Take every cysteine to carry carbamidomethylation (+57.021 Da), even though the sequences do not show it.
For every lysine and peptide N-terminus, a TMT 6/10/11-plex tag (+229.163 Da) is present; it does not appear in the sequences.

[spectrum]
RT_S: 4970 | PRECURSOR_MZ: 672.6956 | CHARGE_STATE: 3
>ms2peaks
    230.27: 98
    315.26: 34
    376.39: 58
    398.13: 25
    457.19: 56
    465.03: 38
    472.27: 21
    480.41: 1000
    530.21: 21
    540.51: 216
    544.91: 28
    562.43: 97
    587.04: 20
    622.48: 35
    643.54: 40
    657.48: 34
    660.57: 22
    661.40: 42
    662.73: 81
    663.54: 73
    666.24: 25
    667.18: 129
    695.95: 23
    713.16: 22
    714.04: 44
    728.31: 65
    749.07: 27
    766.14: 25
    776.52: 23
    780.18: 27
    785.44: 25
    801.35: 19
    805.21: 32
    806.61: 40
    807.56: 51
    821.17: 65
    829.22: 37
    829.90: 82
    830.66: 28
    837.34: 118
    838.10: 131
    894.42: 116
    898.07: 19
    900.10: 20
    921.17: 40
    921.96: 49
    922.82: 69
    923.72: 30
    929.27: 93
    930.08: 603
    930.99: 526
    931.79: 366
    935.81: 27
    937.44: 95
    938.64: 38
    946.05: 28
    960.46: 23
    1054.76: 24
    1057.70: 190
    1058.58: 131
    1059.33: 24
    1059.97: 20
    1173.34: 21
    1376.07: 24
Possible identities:
* LNWLSVDFNNWK with a sodium ion in place of a proton (+21.982 Da) (unlocalised) - toss-up
Neutral mass: 2015.065 Da
Fragment assignments:
mz,ion
315.26,a1
376.39,y1
457.19,b2
540.51,b7++
562.43,y2
643.54,b3
837.34,y11++
937.44,y5
938.64,y5 M+1

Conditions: The study covers Homo sapiens and Mus musculus. Sample details: material: sorted blood reticulocytes; method: TMT multiplexed, SPS-MS3 with FAIMS; fraction: BPRP fraction 01. Proteins were proteolysed with trypsin. Spectra were acquired by CID fragmentation. MS2 resolution: low (0.5 m/z tolerance).